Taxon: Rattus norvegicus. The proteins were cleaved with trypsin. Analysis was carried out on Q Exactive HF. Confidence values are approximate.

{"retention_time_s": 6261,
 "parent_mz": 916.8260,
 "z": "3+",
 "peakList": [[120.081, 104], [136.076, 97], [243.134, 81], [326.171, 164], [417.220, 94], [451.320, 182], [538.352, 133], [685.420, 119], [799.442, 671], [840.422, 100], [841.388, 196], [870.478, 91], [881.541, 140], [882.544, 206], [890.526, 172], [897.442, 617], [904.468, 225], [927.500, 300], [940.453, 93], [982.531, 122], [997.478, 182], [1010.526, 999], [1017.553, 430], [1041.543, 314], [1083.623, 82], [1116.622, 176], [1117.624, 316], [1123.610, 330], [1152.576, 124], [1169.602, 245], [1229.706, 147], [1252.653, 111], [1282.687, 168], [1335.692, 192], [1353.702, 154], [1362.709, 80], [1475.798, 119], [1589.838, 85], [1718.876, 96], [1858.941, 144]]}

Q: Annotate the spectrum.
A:
417.220	y_3 +QNR
799.442	y_7
870.478	y_8 +A
927.500	y_9 +G
1041.543	y_10 +N
1169.602	y_11 +Q
1282.687	y_12 +L
840.422	b_4
897.442	b_5 +G
1010.526	b_6 +I
1123.610	b_7 +I
1252.653	b_8 +E
1353.702	b_9 +T
1152.576	y_11-NH3
1335.692	b_9-H2O
982.531	a_6
243.134	IE internal
136.076	imm Y

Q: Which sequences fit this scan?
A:
1. (tmtpro)-WGYEGIIETLLQNGAPTAIQNR (secure)